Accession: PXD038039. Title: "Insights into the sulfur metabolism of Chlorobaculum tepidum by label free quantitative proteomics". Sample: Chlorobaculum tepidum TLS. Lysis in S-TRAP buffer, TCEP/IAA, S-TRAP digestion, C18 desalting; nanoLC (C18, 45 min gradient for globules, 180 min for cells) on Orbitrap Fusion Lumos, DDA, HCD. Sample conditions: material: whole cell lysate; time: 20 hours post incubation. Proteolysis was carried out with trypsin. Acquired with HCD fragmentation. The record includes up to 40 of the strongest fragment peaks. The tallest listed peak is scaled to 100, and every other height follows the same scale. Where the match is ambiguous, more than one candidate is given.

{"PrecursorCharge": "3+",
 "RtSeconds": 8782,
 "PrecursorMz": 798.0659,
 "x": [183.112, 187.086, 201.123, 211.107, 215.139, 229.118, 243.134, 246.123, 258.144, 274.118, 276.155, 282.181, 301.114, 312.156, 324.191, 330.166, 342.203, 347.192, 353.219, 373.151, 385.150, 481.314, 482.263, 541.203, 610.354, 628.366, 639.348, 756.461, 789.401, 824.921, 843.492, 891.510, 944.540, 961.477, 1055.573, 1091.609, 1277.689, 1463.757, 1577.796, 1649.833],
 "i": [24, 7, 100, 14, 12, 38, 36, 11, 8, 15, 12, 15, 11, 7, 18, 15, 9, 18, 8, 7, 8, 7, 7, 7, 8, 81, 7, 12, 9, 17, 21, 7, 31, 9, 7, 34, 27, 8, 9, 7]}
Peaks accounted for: 201.12: a2, 211.11: b2-H2O, 215.14: internal-LE-CO, 229.12: b2, 243.13: internal-LE, 246.12: internal-SW-CO, 258.14: y2-H2O, 274.12: internal-SW, 276.16: y2, 282.18: internal-PAL, 301.11: internal-NGE, 324.19: b3-H2O, 330.17: y3-NH3, 342.20: b3, 347.19: y3, 353.22: internal-PALA, 373.15: internal-GEW, 482.26: internal-PALAE, 610.35: y6-H2O, 628.37: y6, 639.35: y11++, 756.46: y7, 789.40: y14++, 824.92: y15++, 843.49: y8, 944.54: y9, 961.48: y17++, 1091.61: y10, 1277.69: y11, 1463.76: y13, 1577.80: y14
Peptide: EVLESWANGEWFTSKPALAEK
Probability: 99%
Mods: none; Theoretical neutral mass: 2391.1747 Da; Bonds covered: 14 of 20; Precursor neutral mass: 2391.176 Da